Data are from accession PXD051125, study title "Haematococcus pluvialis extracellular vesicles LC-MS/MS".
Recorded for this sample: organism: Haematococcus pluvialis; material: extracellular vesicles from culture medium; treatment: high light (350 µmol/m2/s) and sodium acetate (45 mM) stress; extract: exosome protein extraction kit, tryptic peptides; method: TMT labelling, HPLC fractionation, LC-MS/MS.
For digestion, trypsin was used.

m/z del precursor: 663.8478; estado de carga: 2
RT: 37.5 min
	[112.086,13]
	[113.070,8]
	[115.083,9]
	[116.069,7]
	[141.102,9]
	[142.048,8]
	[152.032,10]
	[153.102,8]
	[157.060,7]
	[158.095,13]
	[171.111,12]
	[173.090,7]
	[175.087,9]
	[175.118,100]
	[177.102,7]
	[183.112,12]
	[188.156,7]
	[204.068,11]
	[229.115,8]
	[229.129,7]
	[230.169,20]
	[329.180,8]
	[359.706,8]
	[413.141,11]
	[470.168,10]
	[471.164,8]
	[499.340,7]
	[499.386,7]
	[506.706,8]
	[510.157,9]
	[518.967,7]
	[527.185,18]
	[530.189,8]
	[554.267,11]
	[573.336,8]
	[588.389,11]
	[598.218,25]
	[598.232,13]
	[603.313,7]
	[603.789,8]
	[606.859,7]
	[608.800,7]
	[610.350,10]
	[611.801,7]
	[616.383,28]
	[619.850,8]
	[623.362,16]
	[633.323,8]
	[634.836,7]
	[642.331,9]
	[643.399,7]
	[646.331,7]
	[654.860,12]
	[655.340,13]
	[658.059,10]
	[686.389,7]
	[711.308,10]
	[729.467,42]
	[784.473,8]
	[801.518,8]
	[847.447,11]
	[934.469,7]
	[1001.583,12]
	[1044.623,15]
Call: (tmt)-ISSVLAGGSC(triox)R
Assignment confidence: 0.90
Modifications: a TMT 6/10/11-plex tag on the N-terminus and trioxidation on C10
Theoretical neutral mass: 1325.6812 Da
Explained intensity: 44%
Cleavages seen: 7 of 10
Assigned peaks: 175.118 is y(1), 729.467 is b(5), 616.383 is b(4), 598.218 is y(6), 230.169 is cleaved tag, 527.185 is y(5), 655.340 is prec-NH3²⁺, 112.086 is imm. R-NH3, 158.095 is y(1)-NH3, 1001.583 is b(9), 588.389 is a(4), 413.141 is y(3), 470.168 is y(4), 711.308 is y(7), 510.157 is y(5)-NH3